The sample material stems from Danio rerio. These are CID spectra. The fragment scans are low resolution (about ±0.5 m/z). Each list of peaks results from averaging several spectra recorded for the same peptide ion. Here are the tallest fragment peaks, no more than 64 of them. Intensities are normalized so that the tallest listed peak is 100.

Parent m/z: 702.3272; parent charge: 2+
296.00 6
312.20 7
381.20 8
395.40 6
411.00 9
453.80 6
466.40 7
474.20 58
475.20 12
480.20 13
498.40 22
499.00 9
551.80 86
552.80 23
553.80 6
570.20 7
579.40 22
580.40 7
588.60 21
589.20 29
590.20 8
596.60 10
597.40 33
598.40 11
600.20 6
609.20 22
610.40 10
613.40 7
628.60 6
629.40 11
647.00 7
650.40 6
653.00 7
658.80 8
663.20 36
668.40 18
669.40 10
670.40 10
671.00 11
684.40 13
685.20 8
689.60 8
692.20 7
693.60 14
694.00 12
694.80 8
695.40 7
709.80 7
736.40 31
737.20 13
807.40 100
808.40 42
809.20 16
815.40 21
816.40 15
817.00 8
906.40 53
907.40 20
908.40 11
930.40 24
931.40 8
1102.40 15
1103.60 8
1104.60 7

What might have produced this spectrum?
VSDPVVAM[+15.9949]DPSDR
Confidence: 99%
Competing matches: n/a

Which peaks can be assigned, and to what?
807.40 -> y7 | 551.80 -> y10^2+ | 474.20 -> y4 | 906.40 -> y8 | 808.40 -> y7 M+1 | 597.40 -> b6 | 736.40 -> y6 | 589.20 -> y5 | 930.40 -> b9 | 609.20 -> y11^2+ | 579.40 -> b6-H2O | 498.40 -> b5 | 815.40 -> b8 | 907.40 -> y8 M+1 | 668.40 -> b7 | 1102.40 -> y10 | 693.60 -> parent-H2O^2+ | 480.20 -> b5-H2O | 475.20 -> y4 M+1 | 598.40 -> b6 M+1 | 669.40 -> b7 M+1 | 931.40 -> b9 M+1 | 1103.60 -> y10 M+1 | 590.20 -> y5 M+1 | 381.20 -> b4-H2O | 653.00 -> y12^2+ | 580.40 -> b6-H2O M+1 | 650.40 -> b7-H2O | 453.80 -> y8^2+

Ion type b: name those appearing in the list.
b5, b6, b7, b8 and b9.